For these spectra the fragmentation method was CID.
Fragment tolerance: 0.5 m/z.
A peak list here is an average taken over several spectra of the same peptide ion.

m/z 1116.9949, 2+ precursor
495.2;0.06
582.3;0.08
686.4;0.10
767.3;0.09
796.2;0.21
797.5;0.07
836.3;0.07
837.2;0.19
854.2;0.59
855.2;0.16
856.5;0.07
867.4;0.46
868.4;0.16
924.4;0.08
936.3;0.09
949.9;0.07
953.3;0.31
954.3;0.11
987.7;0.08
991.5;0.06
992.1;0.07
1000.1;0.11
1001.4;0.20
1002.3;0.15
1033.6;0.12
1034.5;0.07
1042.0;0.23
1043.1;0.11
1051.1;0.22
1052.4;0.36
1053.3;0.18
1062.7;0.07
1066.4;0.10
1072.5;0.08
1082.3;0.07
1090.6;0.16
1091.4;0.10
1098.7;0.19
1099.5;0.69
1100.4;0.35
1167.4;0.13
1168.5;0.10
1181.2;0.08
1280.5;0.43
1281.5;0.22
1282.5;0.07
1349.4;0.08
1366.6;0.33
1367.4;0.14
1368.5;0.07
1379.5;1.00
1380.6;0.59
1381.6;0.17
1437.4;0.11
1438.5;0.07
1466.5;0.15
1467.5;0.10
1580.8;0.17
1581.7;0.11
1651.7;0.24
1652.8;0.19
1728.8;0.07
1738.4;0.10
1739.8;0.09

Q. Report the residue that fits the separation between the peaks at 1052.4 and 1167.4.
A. The peaks are 115.0 apart, matching aspartate (D) with residue mass 115.0.

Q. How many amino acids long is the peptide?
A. 21 amino acid residues.

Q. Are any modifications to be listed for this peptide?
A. Yes. To be listed: carbamidomethylation on C18.

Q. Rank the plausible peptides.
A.
#1 GANFDKYAGQDIVSNASC[Carbamidomethyl]TTN, probability 99%

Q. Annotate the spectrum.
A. 495.2: y4 | 582.3: y5 | 767.3: y7 | 796.2: b7 | 836.3: y8-H2O | 837.2: y8-NH3 | 854.2: y8 | 855.2: y8 iso1 | 867.4: b8 | 868.4: b8 iso1 | 924.4: b9 | 936.3: y9-NH3 | 949.9: b18^2 | 953.3: y9 | 954.3: y9 iso1 | 1051.1: b20^2 | 1052.4: b10 | 1053.3: b10 iso1 | 1066.4: y10 | 1167.4: b11 | 1168.5: b11 iso1 | 1280.5: b12 | 1281.5: b12 iso1 | 1349.4: y13-NH3 | 1366.6: y13 | 1367.4: y13 iso1 | 1379.5: b13 | 1380.6: b13 iso1 | 1437.4: y14 | 1438.5: y14 iso1 | 1466.5: b14 | 1467.5: b14 iso1 | 1580.8: b15 | 1581.7: b15 iso1 | 1651.7: b16 | 1652.8: b16 iso1 | 1728.8: y16

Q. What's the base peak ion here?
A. m/z 1379.5 is b13: the first 13 residues (GANFDKYAGQDIV), charge 1+.

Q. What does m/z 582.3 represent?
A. The ion y5 accounts for m/z 582.3: the last 5 residues (SCTTN), charge 1+.

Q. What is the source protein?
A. Glyceraldehyde-3-phosphate dehydrogenase A (gapA, P0A9B2), residues 133 to 153.

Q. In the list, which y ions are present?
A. y4, y5, y7, y8, y9, y10, y13, y14 and y16.